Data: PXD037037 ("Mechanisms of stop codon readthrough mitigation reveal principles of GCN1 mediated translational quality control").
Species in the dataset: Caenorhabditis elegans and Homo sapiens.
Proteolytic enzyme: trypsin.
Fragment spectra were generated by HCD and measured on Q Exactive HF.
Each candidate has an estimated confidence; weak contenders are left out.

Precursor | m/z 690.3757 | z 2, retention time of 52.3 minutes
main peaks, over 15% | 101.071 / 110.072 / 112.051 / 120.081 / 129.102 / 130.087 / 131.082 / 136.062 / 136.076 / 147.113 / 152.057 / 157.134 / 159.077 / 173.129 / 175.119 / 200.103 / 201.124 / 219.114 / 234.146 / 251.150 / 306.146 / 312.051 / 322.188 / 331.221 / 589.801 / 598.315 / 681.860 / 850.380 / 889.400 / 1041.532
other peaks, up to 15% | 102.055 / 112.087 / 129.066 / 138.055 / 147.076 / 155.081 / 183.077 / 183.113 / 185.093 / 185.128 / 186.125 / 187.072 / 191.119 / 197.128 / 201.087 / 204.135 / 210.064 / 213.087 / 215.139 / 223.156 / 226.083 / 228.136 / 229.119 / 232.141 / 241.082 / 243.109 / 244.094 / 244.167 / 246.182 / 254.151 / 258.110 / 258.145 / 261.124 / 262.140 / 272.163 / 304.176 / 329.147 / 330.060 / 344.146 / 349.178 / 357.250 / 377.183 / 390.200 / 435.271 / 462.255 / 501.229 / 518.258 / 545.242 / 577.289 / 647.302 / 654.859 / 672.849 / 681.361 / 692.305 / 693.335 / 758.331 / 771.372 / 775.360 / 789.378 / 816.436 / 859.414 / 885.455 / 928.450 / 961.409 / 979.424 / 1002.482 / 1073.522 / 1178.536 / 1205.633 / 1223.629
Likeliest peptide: ALHLEELNERR (99%)
Modifications: none
Chemical formula: C58H98N20O19
Intensity explained: 27%
Cleavages seen: 7 of 10
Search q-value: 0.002
Source protein: Eukaryotic translation initiation factor 3 subunit A (egl-45, P34339)
Taxon: Caenorhabditis elegans
Neutral mass: 1378.737 Da
Residues whose order the peaks leave open: E6-E9
Assigned peaks: Imm-E = 102.055 | Imm-H = 110.072 | Imm-R-NH3 = 112.087 | a2 = 157.134 | y1 = 175.119 | b2 = 185.128 | b3-H2O = 304.176 | b3 = 322.188 | y2 = 331.221 | b4 = 435.271 | y9-NH3 2+ = 589.801 | y9 2+ = 598.315 | y10 2+ = 654.859 | prec-H2O 2+ = 681.361 | prec-NH3 2+ = 681.860 | y6 = 816.436 | y7-NH3 = 928.450 | y8-NH3 = 1041.532 | b10 = 1205.633